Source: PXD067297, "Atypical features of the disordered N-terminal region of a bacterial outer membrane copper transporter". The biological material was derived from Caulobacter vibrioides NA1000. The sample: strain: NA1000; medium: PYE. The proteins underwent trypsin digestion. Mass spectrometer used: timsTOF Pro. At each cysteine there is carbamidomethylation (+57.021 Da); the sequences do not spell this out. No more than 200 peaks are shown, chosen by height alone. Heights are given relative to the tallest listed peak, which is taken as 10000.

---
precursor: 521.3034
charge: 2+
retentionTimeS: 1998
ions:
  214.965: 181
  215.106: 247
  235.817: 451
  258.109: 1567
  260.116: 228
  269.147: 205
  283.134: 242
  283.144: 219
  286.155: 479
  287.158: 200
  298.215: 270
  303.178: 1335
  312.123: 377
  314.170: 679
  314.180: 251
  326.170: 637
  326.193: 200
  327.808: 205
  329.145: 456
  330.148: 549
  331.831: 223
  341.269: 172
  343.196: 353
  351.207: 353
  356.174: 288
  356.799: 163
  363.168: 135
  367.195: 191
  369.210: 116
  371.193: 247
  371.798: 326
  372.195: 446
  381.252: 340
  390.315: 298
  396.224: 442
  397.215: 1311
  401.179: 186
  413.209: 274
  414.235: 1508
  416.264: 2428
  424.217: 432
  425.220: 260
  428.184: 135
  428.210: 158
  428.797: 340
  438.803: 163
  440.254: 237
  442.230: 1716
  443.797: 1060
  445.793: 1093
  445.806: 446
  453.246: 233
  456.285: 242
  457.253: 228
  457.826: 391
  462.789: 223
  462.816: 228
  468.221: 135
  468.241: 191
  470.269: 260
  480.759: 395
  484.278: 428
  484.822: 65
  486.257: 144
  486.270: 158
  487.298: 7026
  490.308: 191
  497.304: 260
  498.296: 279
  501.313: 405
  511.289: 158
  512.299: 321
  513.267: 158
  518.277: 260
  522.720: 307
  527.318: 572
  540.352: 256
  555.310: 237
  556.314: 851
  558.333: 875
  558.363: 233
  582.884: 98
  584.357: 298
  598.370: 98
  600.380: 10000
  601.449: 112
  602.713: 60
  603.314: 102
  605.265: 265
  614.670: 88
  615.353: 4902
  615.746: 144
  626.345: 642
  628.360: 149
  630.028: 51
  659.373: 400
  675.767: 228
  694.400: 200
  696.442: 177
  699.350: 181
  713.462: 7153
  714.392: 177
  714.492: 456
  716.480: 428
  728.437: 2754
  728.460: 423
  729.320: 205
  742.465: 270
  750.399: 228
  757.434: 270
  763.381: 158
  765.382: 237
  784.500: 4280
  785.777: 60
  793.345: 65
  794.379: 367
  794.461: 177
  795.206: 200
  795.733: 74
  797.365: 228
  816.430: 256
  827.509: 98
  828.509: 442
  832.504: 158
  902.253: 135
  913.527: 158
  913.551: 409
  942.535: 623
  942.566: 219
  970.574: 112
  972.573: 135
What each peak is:
* 258.109 = b3
* 286.155 = y3-NH3
* 287.158 = y3-NH3 13C
* 303.178 = y3
* 314.170 = internal EAL
* 329.145 = b4
* 371.193 = internal GEAL
* 414.235 = a5
* 416.264 = y4
* 424.217 = b5-H2O
* 425.220 = b5-H2O 13C
* 442.230 = b5
* 470.269 = y5-NH3
* 487.298 = y5
* 512.299 = precursor-H2O(2+)
* 527.318 = a6
* 555.310 = b6
* 600.380 = y6
* 626.345 = b7
* 696.442 = y7-NH3
* 713.462 = y7
* 784.500 = y8
* 913.551 = y9
* 970.574 = y10
Suggested sequence: AGEALLALGAR
Conf.: confident, 99%
Monoisotopic mass: 1040.5978 Da
Mass error: -5.4 ppm
Explained intensity: 53%